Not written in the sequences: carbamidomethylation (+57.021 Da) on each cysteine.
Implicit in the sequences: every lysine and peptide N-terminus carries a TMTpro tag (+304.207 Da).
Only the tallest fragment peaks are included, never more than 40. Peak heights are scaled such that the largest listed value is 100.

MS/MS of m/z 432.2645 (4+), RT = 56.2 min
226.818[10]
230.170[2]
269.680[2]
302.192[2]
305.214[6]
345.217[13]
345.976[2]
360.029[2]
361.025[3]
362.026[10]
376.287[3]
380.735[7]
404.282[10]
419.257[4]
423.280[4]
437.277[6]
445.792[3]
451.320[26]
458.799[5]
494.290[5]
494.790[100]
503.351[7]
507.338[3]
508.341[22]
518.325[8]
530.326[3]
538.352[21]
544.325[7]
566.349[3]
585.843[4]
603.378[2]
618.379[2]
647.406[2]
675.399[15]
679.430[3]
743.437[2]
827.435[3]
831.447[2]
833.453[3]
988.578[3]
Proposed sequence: RIDAIDVTSK
Conf.: 0.99
Not ruled out: none in contention
Modifications: only the fixed ones; Cleavages seen: 7 of 9; Order not shown by the fragments: R1-D3
Peaks accounted for: 269.680: y_2^2; 305.214: cleaved tag; 345.217: b_3^2; 380.735: b_4^2; 437.277: b_5^2; 451.320: y_1; 494.790: b_6^2; 538.352: y_2; 544.325: b_7^2; 585.843: b_8-H2O^2; 743.437: b_4-NH3; 988.578: b_6

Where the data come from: Digestion of the proteins employed trypsin. The instrument in this experiment was Orbitrap Fusion Lumos.